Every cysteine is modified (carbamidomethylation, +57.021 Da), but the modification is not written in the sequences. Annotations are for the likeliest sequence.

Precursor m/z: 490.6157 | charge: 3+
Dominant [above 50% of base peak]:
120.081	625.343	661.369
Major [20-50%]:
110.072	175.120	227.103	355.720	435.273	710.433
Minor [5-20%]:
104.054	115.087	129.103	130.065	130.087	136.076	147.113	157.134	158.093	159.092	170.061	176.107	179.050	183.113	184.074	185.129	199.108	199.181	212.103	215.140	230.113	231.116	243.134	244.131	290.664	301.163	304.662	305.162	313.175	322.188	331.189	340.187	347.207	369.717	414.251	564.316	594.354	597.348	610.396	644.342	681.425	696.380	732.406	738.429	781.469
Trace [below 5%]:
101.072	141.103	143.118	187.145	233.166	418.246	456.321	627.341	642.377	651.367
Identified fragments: 175.120 (y1 +R), 322.188 (y2 +F), 435.273 (y3 +L), 564.316 (y4 +E), 661.369 (y5 +P), 331.189 (y5^2), 732.406 (y6 +A), 301.163 (b3 +SGR), 414.251 (b4 +L), 625.343 (b6 +PN), 313.175 (b6^2), 738.429 (b7 +I), 369.717 (b7^2), 158.093 (y1-NH3), 305.162 (y2-NH3), 418.246 (y3-NH3), 644.342 (y5-NH3), 304.662 (b6-NH3^2), 597.348 (a6), 710.433 (a7), 157.134 (internal IA-CO), 185.129 (internal IA), 199.108 (internal PE-CO), 212.103 (internal PN), 215.140 (internal EL-CO), 227.103 (internal PE), 243.134 (internal EL), 340.187 (internal PEL), 120.081 (Imm-F)
Peptide candidates:
1. SGRLPNIAPELFR [good]
Formula: C66H108N20O18 | Monoisotopic mass: 1468.8150 Da | Precursor mass error: +6.9 ppm | Matched intensity: 66% | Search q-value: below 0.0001 | Protein match: proline--tRNA ligase (NCU09892, Q7S207) | Protein positions: 89-101 | Measured neutral mass: 1468.825 Da | Order taken from the database: S1-R3, P5-N6

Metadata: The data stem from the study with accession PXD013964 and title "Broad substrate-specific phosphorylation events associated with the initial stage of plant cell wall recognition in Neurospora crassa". Taxonomy: Neurospora crassa. Sample conditions: strain: FGSC 2489; genotype: wild type; medium: Vogel's salts, pre-grown on 2% sucrose; treatment: D-xylose; dose: 2 mM; time: 2 minute. Peptides were generated by digestion with trypsin. Run on Q Exactive.